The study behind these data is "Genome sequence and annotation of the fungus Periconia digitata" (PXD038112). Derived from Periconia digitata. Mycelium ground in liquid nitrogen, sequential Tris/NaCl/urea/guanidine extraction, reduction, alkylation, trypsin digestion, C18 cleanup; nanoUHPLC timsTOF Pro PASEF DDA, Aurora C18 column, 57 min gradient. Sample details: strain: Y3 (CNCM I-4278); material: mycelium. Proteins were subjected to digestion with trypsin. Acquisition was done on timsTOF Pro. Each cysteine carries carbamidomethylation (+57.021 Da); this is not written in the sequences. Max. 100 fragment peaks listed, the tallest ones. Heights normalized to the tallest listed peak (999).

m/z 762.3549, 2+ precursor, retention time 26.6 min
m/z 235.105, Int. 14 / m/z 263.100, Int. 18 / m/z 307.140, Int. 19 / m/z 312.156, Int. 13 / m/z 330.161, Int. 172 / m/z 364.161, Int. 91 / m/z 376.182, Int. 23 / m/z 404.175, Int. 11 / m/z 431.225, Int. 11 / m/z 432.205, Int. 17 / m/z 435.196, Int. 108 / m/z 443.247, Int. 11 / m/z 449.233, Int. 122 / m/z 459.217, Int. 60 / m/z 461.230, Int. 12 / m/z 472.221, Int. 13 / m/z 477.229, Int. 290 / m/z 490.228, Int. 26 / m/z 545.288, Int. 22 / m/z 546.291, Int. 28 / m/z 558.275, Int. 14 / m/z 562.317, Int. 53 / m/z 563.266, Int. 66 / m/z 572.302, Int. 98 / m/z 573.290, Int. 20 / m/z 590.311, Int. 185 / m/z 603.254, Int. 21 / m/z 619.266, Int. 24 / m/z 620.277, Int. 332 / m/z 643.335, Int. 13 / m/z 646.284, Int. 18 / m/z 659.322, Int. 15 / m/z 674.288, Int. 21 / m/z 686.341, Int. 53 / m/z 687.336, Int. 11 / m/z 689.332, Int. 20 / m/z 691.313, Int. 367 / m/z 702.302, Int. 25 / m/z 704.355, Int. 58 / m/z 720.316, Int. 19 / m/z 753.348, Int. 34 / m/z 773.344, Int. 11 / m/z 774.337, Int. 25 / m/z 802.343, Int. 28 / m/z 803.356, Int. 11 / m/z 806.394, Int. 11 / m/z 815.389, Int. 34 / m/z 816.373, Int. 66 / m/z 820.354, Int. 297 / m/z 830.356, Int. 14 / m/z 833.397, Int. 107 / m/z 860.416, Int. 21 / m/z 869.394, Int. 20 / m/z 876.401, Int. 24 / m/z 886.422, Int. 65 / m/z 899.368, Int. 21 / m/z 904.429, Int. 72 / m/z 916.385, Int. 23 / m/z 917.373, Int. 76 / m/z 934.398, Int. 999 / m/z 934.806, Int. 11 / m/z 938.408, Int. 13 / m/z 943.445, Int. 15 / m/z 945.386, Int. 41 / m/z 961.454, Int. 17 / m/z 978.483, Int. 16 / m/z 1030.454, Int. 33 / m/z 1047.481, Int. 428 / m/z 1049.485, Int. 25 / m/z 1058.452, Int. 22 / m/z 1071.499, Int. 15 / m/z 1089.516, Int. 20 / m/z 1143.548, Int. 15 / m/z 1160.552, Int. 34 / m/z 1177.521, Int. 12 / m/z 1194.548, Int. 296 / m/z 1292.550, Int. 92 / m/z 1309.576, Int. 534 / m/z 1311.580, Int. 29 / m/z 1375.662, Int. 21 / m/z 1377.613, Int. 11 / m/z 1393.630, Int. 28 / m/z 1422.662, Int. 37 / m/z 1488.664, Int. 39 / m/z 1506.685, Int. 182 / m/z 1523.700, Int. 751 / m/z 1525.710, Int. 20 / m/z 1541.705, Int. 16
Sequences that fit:
1. TIDFINEAGQAGCK (very strong)
PTMs: only the fixed ones
Formula: C64H102N18O23S
Precursor mass error: -8.8 ppm
Bonds covered: 13 of 13
Protein match: Cyanide hydratase (PDIGIT_LOCUS6106, A0A9W4UBP4)
Protein positions: 27-40
Observed mass: 1522.695 Da
Stretches of unproven order: none
Assignments: {"y2": 307.140, "y3": 364.161, "y4": 435.196, "y6": 620.277, "y7": 691.313, "y8": 820.354, "y9": 934.398, "y10": 1047.481, "y11": 1194.548, "y12": 1309.576, "y13": 1422.662, "b3": 330.161, "b4": 477.229, "b5": 590.311, "b6": 704.355, "b7": 833.397, "b8": 904.429, "b9": 961.454, "b10": 1089.516, "b11": 1160.552, "b13": 1377.613, "y6-NH3": 603.254, "y7-NH3": 674.288, "y8-H2O": 802.343, "y9-H2O": 916.385, "y9-NH3": 917.373, "y10-NH3": 1030.454, "y11-NH3": 1177.521, "y12-NH3": 1292.550, "y12-H2O²⁺": 646.284, "b3-H2O": 312.156, "b4-H2O": 459.217, "b5-H2O": 572.302, "b6-H2O": 686.341, "b6-NH3": 687.336, "b7-H2O": 815.389, "b7-NH3": 816.373, "b8-H2O": 886.422, "b9-H2O": 943.445, "b10-H2O": 1071.499, "a4": 449.233, "a5": 562.317, "parent-H2O²⁺": 753.348, "parent": 1523.700, "int(DF-CO)": 235.105, "int(DF)": 263.100, "int(IDF)": 376.182, "int(DFIN)": 490.228}